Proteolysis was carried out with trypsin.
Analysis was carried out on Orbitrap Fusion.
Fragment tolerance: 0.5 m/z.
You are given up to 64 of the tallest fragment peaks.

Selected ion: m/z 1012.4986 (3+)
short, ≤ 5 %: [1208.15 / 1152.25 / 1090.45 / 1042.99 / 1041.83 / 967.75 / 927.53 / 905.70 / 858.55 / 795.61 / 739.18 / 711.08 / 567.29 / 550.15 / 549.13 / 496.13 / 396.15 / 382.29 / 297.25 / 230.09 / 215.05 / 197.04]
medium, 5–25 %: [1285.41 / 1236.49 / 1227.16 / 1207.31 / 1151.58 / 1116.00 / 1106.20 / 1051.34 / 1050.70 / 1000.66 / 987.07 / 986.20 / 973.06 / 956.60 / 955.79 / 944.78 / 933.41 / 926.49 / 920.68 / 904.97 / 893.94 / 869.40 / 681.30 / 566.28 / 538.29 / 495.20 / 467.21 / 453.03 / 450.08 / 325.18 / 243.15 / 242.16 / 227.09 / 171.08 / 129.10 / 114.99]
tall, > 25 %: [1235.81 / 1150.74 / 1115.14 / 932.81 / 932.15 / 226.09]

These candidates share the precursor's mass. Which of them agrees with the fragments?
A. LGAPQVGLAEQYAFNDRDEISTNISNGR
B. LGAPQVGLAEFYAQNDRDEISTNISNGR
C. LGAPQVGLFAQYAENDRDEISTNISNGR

Answer: A

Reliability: very high
Peak annotations:
b2	171.08
y2-NH3	215.05
b3	242.16
b5	467.21
b6	566.28
b6 isotope	567.29
y12++	681.30
y15++	869.40
y16++	904.97
y25-H2O+++ or y25-NH3+++	926.49
y25+++	932.15
y26+++	955.79
y18++	1050.70
y10	1090.45
y19++	1115.14
y20++	1150.74
y21++	1207.31
y22++	1235.81
b23-H2O++	1236.49
y23++	1285.41